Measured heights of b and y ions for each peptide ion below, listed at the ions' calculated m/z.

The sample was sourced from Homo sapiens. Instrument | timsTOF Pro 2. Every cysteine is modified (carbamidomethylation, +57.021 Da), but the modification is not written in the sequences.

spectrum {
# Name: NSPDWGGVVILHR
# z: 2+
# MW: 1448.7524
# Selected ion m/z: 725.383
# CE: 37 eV
312.178;0.357 [y2]
414.162;0.325 [b4]
425.262;0.310 [y3]
538.346;0.389 [y4]
600.241;0.198 [b5]
637.414;1.000 [y5]
657.263;0.468 [b6]
736.483;0.302 [y6]
793.504;0.476 [y7]
813.353;0.198 [b8]
850.526;0.746 [y8]
1036.605;0.198 [y9]
1151.632;0.373 [y10]
1248.685;0.206 [y11]
}

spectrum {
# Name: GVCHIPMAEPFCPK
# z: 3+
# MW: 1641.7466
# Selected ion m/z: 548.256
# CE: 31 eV
244.166;0.273 [y2]
324.662;0.286 [y5++]
404.196;0.441 [y3]
454.187;0.259 [b4]
551.265;0.268 [y4]
567.271;0.200 [b5]
648.317;1.000 [y5]
664.324;0.191 [b6]
777.360;0.050 [y6]
793.370;0.146 [y13++]
795.364;0.214 [b7]
848.397;0.059 [y7]
866.401;0.214 [b8]
979.438;0.100 [y8]
995.444;0.245 [b9]
1076.490;0.100 [y9]
}

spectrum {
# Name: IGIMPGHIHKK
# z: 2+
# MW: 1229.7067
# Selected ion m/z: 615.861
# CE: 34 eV
275.208;0.671 [y2]
284.197;0.814 [b3]
412.267;0.886 [y3]
525.351;0.300 [y4]
706.370;0.386 [b7]
719.431;0.143 [y6]
816.484;1.000 [y7]
947.524;0.143 [y8]
1117.630;0.600 [y10]
}

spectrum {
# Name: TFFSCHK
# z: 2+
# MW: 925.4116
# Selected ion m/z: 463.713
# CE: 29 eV
284.172;0.273 [y2]
444.202;0.591 [y3]
483.224;0.282 [b4]
531.234;0.182 [y4]
678.303;1.000 [y5]
825.371;0.427 [y6]
}

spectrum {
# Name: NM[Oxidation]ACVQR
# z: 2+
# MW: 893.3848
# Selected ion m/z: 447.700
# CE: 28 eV
303.178;0.340 [y2]
402.246;0.619 [y3]
562.277;0.629 [y4]
633.314;1.000 [y5]
720.280;0.402 [b6]
}

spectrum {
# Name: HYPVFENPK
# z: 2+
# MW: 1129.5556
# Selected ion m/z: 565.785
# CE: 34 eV
244.166;0.271 [y2]
301.130;1.000 [b2]
358.208;0.457 [y3]
487.251;0.333 [y4]
497.251;0.290 [b4]
634.320;0.222 [y5]
644.319;0.142 [b5]
733.388;0.241 [y6]
830.441;0.580 [y7]
887.405;0.327 [b7]
993.504;0.173 [y8]
}

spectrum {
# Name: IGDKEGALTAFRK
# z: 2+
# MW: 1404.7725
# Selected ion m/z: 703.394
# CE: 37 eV
286.140;0.382 [b3]
303.214;0.662 [y2]
414.235;0.456 [b4]
450.282;0.934 [y3]
521.319;0.427 [y4]
543.277;0.250 [b5]
600.299;0.206 [b6]
622.367;0.375 [y5]
671.336;0.081 [b7]
735.451;0.221 [y6]
784.420;0.228 [b8]
806.488;0.177 [y7]
863.510;1.000 [y8]
956.505;0.610 [b10]
992.552;0.169 [y9]
1103.573;0.096 [b11]
1120.647;0.074 [y10]
1292.696;0.074 [y12]
}

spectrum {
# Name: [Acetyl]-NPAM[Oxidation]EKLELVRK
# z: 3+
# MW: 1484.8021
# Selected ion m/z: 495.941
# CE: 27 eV
303.214;0.302 [y2]
322.708;0.530 [y5++]
443.298;0.543 [y7++]
472.186;0.315 [b4]
507.819;0.134 [y8++]
601.229;0.906 [b5]
644.409;1.000 [y5]
842.408;0.067 [b7]
885.588;0.067 [y7]
1014.631;0.168 [y8]
1183.603;0.309 [b10]
}

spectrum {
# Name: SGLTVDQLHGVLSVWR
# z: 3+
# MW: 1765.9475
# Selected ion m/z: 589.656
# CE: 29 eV
258.145;0.197 [b3]
361.198;0.316 [y2]
460.267;0.566 [y3]
477.269;1.000 [y8++]
547.299;0.171 [y4]
655.354;0.401 [y11++]
660.383;0.072 [y5]
704.888;0.329 [y12++]
755.412;0.184 [y13++]
811.954;0.309 [y14++]
816.473;0.138 [y7]
840.465;0.303 [y15++]
953.532;0.145 [y8]
1194.674;0.342 [y10]
1309.701;0.066 [y11]
}

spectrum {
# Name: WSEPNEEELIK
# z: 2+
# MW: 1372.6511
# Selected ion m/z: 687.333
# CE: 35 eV
274.119;0.183 [b2]
373.281;0.412 [y3]
403.161;0.244 [b3]
500.214;0.176 [b4]
631.366;0.664 [y5]
760.409;0.183 [y6]
874.452;0.298 [y7]
971.504;1.000 [y8]
1100.547;0.076 [y9]
1187.579;0.244 [y10]
}

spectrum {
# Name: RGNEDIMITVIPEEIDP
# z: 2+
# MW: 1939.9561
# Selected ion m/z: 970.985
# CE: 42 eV
473.224;0.180 [y4]
572.242;0.410 [b5]
699.320;0.754 [y6]
812.404;0.803 [y7]
816.367;0.180 [b7]
1012.520;0.410 [y9]
1129.567;0.197 [b10]
1242.651;1.000 [b11]
1597.789;0.426 [b14]
}

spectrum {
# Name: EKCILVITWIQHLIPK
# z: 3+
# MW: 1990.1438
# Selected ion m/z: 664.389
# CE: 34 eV
244.166;0.145 [y2]
258.145;0.895 [b2]
357.250;0.395 [y3]
470.334;0.592 [y4]
517.811;0.737 [y8++]
568.335;0.460 [y9++]
644.344;0.132 [b5]
674.411;0.132 [y11++]
735.451;0.132 [y6]
743.412;0.158 [b6]
787.495;0.342 [y13++]
848.535;0.171 [y7]
874.500;0.158 [b14++]
923.026;1.000 [b15++]
957.544;0.132 [b8]
1034.615;0.329 [y8]
1135.662;0.171 [y9]
1248.746;0.342 [y10]
1460.899;0.132 [y12]
}

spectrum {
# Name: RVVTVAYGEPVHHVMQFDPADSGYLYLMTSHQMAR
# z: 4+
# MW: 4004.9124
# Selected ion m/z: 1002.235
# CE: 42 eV
723.386;1.000 [b13++]
729.346;0.500 [y6]
772.920;0.583 [b14++]
830.394;0.229 [y7]
838.440;0.708 [b15++]
975.526;0.208 [b9]
1074.518;0.479 [y9]
1117.562;0.417 [b20++]
1237.582;0.208 [y10]
1308.706;0.500 [b12]
1328.634;0.292 [b24++]
1350.666;0.229 [y11]
}

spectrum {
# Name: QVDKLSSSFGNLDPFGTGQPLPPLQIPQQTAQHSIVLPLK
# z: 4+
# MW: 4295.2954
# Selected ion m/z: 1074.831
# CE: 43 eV
582.288;0.792 [b11++]
989.979;1.000 [b19++]
1038.505;0.208 [b20++]
1049.526;0.208 [b10]
1159.683;0.528 [y21++]
1276.653;0.208 [b12]
1559.890;0.415 [y14]
}